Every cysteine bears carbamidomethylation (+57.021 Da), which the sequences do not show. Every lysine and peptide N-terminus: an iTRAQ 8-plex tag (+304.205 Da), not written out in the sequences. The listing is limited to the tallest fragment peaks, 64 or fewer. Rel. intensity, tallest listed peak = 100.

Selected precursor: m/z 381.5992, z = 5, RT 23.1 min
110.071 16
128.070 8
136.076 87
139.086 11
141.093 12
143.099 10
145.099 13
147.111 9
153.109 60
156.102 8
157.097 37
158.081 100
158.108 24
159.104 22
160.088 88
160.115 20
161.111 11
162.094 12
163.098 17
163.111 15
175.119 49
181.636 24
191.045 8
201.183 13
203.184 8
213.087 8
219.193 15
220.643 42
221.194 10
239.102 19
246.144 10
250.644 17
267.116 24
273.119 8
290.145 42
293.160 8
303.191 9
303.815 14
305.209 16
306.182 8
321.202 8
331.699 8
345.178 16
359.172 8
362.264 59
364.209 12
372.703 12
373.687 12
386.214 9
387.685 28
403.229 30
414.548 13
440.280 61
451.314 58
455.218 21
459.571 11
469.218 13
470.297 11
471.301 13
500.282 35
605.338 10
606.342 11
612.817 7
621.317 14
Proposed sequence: YPDNRPHGYPLDR (0.95)
PTMs: only the fixed ones; Molecular formula: C78[13C]7H126N25[15N]O24; Precursor mass error: -2.5 ppm; Explained intensity: 27%; Bond coverage: 6 of 12; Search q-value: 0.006
Identified fragments: 136.08 immonium Y | 440.28 a1 | 175.12 y1 | 290.15 y2 | 500.28 y4 | 403.23 y3 | 250.64 y4^2+ | 110.07 immonium H | 621.32 b8^2+ | 414.55 b8^3+ | 273.12 y2-NH3 | 612.82 y10^2+

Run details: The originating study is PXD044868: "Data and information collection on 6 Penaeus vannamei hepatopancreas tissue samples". The specimen is from Penaeus vannamei. The peptides result from digestion with trypsin. Acquisition instrument: Q Exactive HF.